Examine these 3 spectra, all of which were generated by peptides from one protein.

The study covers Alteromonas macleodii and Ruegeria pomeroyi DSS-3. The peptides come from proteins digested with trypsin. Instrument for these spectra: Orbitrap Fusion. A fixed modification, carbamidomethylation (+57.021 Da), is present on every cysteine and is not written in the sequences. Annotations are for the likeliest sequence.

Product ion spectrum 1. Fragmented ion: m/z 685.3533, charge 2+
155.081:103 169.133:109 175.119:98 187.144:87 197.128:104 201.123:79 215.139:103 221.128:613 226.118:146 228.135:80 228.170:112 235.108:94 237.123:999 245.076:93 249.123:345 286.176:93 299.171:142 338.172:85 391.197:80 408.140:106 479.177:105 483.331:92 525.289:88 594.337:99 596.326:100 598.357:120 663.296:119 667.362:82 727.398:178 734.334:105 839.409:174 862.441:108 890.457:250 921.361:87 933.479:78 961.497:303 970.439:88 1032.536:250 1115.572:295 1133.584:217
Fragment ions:
int TF-CO 221.128
b2 228.170
int YA 235.108
y2 237.123
int DE 245.076
int TF 249.123
y3 338.172
y4-H2O 391.197
int DEY 408.140
int DEYA 479.177
b5 483.331
b6 598.357
b7 727.398
b8 890.457
b9 961.497
b10 1032.536
b11-H2O 1115.572
b11 1133.584
Hits:
  VKAALDEYAATFA	0.99
Likely interfering peptide: IAPVMDSEFDLGDAAAAHAR (3+, m/z 686.33): y1 175.119, y5 525.289, y6 596.326, y7 667.362, y9 839.409

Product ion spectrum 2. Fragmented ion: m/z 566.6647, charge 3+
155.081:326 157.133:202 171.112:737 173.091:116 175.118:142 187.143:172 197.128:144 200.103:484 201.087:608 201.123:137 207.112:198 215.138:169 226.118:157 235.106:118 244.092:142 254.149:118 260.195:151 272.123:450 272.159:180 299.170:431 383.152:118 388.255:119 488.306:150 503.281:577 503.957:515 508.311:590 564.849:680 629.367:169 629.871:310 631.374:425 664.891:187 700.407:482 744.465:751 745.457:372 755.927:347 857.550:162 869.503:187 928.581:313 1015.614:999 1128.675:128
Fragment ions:
b2 171.112
int AE-CO 173.091
int QA 200.103
int AE 201.087
int IS 201.123
int DQ 244.092
int ISA-H2O 254.149
y2 260.195
int AAE 272.123
int ISA 272.159
b3 299.170
y3 388.255
y4 503.281
y9++ 508.311
y10++ 564.849
y11++ 629.367
y5 631.374
y12++ 664.891
y13++ 700.407
y6 744.465
y14-NH3++ 755.927
y7 857.550
y8 928.581
y9 1015.614
Hits:
  GIQAAEISAILKDQIK	0.99

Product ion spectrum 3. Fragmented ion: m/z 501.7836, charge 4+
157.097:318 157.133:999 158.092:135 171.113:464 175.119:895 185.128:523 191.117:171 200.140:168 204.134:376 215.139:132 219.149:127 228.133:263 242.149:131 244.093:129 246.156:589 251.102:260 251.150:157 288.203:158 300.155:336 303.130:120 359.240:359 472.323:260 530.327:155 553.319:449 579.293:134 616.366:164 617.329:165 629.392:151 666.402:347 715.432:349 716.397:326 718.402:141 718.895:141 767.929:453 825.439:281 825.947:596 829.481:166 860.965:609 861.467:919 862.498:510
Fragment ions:
y1-NH3 158.092
b2 171.113
y1 175.119
int AGL 242.149
y2 288.203
int LAD 300.155
y4 553.319
y5 666.402
y12++ 718.402
y13++ 767.929
y14++ 825.439
y15++ 860.965
y15++ M+1 861.467
Hits:
  VALADVGRWEAGLLQHLR	0.99
Likely interfering peptide: DYGNLLLEDLAIR (3+, m/z 502.27): y3 359.240, y4 472.323, y6 716.397, y7 829.481

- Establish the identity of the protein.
  ATP synthase subunit alpha (atpA, Q5LNN9, Ruegeria pomeroyi).

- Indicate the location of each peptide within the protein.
  GIQAAEISAILKDQIK (2-17), VALADVGRWEAGLLQHLR (458-475), VKAALDEYAATFA (500-512).

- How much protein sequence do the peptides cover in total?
  47 of 512 amino acid residues (9%).